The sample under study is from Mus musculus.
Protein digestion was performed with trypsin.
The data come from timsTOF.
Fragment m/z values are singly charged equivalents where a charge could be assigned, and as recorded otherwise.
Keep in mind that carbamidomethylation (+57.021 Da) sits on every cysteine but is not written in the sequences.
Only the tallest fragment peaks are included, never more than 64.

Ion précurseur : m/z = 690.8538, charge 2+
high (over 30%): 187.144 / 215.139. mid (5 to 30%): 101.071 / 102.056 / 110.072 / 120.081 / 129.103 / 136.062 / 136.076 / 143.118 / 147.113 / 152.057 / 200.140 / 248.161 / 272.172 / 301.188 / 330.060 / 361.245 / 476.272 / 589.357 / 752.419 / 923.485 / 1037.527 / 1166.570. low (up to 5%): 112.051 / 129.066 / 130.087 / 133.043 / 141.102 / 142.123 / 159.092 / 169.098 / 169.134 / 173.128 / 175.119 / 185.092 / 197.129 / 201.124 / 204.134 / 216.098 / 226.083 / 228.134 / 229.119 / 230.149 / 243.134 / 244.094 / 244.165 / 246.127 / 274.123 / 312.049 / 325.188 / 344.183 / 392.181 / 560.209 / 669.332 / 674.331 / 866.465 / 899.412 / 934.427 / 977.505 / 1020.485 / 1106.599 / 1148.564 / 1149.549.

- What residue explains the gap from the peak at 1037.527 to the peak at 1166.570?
  Delta = 129.043; match: glutamate (E) (residue mass 129.043).

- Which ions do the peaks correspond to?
  187.144 a2 | 215.139 b2 | 129.103 y1-H2O | 1166.570 y10 | 1037.527 y9 | 476.272 y4 | 248.161 y2 | 136.076 immonium Y | 923.485 y8 | 147.113 y1 | 589.357 y5 | 361.245 y3 | 752.419 y6 | 102.056 immonium E | 1149.549 y10-NH3 | 130.087 y1-NH3 | 1148.564 y10-H2O | 197.129 b2-H2O | 243.134 internal-LE | 226.083 internal-EN-H2O | 866.465 y7 | 344.183 b3 | 244.094 internal-EN | 201.124 internal-LD-CO | 229.119 internal-LD | 230.149 y2-H2O | 392.181 internal-YLD | 216.098 internal-EN-CO

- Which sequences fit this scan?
  TLENGNYLDITK
Confidence in the match: 0.99
Other contenders: none

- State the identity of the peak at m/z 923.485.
  The annotation at m/z 923.485 is y8, which stands for the last 8 residues (GNYLDITK), charge 1+.

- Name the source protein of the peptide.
  Bile salt-activated lipase (Cel, Q64285), residues 512 to 523.

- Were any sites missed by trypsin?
  Zero.